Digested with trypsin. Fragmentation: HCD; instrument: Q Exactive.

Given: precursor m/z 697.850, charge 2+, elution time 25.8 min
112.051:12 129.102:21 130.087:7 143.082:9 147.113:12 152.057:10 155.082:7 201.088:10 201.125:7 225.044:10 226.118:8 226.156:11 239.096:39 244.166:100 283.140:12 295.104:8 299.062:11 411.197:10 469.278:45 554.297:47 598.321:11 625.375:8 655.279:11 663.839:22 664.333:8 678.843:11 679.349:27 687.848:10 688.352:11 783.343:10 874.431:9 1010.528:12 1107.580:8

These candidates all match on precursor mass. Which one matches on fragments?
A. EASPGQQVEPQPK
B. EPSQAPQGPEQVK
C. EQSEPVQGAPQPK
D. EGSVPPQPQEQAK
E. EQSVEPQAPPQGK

A - EASPGQQVEPQPK. Match counts for b and y ions: 8 for A, 1 for B, 3 for C, 1 for D and 1 for E.

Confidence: near certain
Fragment matches:
129.102	y1-H2O
130.087	y1-NH3
147.113	y1
155.082	PG internal
201.088	b2
226.118	PQ internal
226.156	y2-H2O
244.166	y2
283.140	PGQ internal
411.197	PGQQ internal
469.278	y4
554.297	y10++
598.321	y5
1010.528	y9
1107.580	y10